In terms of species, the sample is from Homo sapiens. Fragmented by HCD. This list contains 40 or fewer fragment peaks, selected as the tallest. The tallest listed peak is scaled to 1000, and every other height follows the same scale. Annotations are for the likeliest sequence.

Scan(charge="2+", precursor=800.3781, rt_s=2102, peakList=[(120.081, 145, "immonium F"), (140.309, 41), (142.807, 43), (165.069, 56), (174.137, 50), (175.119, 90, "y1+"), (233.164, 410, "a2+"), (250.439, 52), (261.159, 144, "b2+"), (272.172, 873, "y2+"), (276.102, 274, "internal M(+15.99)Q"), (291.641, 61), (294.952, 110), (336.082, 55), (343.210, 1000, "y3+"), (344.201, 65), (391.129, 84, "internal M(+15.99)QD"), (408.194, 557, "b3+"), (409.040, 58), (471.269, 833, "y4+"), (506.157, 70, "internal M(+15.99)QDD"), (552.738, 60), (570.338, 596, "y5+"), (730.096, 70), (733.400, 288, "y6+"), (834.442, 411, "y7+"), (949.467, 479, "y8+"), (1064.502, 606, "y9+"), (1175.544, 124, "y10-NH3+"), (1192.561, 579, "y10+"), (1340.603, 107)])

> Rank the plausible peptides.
{"FIM(+15.99)QDDTYVQAPR": "firm, 99%"}

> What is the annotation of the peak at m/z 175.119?
The ion observed at m/z 175.119 is y1+. It represents the last residue (R), charge 1+.

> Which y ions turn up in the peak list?
y1, y2, y3, y4, y5, y6, y7, y8, y9 and y10.

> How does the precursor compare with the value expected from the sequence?
The theoretical m/z is 800.3772, which gives an error of +1.1 ppm.

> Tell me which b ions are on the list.
b2 and b3.